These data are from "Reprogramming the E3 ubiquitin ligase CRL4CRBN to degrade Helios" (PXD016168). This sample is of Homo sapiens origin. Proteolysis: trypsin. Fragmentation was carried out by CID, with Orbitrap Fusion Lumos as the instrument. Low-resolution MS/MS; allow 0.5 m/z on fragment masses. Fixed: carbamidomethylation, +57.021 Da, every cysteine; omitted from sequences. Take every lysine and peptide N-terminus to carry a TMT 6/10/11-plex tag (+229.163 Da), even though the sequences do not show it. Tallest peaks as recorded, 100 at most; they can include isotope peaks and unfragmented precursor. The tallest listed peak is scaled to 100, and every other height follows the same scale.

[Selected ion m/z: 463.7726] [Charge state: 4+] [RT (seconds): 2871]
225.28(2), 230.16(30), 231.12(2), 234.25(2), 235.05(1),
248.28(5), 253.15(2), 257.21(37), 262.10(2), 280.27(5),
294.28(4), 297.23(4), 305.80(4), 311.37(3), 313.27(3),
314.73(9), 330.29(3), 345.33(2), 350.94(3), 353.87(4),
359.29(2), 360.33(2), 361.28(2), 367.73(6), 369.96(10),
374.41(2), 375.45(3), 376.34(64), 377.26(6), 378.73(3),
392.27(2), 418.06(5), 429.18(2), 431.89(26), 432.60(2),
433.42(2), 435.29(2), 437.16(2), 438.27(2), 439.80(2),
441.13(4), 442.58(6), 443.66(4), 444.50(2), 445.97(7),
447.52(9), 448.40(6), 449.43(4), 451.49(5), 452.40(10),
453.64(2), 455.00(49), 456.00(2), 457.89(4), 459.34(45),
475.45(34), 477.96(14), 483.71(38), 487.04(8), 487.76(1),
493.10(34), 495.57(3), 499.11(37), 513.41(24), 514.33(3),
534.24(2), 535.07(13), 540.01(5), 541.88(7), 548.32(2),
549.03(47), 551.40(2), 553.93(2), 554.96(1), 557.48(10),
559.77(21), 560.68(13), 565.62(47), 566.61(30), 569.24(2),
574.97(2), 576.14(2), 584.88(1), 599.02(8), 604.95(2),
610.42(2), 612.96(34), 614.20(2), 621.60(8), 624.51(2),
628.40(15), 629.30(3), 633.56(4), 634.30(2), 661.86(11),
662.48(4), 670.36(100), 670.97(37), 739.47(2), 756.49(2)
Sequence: KFQSFQDHK (prob. 99%)
Chemical formula: C77[13C]12H137N18[15N]3O21
Monoisotopic mass: 1851.0612 Da
Bond coverage: 7 of 8
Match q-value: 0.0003
From protein: Protein FRG1 (FRG1, Q14331)
Protein's organism: Homo sapiens
Measured neutral mass: 1851.061 Da
Order not fixed by the main ion series: K1-F2
Fragment annotation: 376.34 (y1) | 513.41 (y2) | 257.21 (y2++) | 628.40 (y3) | 314.73 (y3++) | 452.40 (y5++) | 559.77 (y7++) | 431.89 (b3++) | 475.45 (b4++) | 549.03 (b5++) | 612.96 (b6++) | 670.36 (b7++) | 493.10 (b8+++) | 369.96 (y4-H2O++) | 487.04 (y6-H2O++ or b8-H2O+++) | 661.86 (b7-NH3++ or b7-H2O++) | 459.34 (prec-H2O++++) | 377.26 (y1 isotope) | 514.33 (y2 isotope) | 629.30 (y3 isotope)